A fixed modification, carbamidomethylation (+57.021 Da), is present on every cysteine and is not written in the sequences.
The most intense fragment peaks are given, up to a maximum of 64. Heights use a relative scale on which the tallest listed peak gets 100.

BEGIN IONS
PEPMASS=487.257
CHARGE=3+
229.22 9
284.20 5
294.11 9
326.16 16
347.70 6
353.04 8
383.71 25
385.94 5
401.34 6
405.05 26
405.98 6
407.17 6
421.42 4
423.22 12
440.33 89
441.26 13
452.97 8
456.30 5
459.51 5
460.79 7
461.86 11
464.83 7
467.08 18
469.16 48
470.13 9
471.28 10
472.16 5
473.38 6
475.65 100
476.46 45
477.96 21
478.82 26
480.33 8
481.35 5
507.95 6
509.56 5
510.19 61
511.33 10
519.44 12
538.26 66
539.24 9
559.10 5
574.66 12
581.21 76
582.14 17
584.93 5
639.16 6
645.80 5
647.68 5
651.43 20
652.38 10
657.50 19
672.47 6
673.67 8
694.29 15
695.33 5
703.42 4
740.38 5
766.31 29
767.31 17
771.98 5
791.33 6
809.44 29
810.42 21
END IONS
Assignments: 294.11 (y2), 326.16 (b6^2+), 347.70 (y6^2+), 383.71 (b7^2+), 423.22 (y3), 440.33 (b8^2+), 461.86 (y8^2+), 475.65 (b9^2+), 510.19 (y4), 511.33 (y4 M+1), 519.44 (b10^2+), 538.26 (b5), 539.24 (b5 M+1), 581.21 (y5), 582.14 (y5 M+1), 651.43 (b6), 652.38 (b6 M+1), 657.50 (b12^2+), 694.29 (y6), 695.33 (y6 M+1), 766.31 (b7), 767.31 (b7 M+1), 791.33 (y7-H2O), 809.44 (y7)
Best candidate: HVPGFIDLASEFK (prob. 99%)
Modified residues: none; Formula: C69H102N16O19; Calculated monoisotopic mass: 1458.7507 Da; Backbone bonds with an ion: 8 of 12; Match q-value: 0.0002; Taxon: Ceratopteris richardii; Observed mass: 1458.749 Da; Residues the ladder does not order: H1-F5

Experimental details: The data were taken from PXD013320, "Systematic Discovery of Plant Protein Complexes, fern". Sampled organism(s): Ceratopteris richardii. Recorded for this sample: run type: fraction series; material: frond extract; extract: native extract, size exclusion chromatography. Digest: trypsin. MS/MS acquired on Orbitrap Fusion. Fragments were measured at unit resolution, so match them within 0.5 m/z.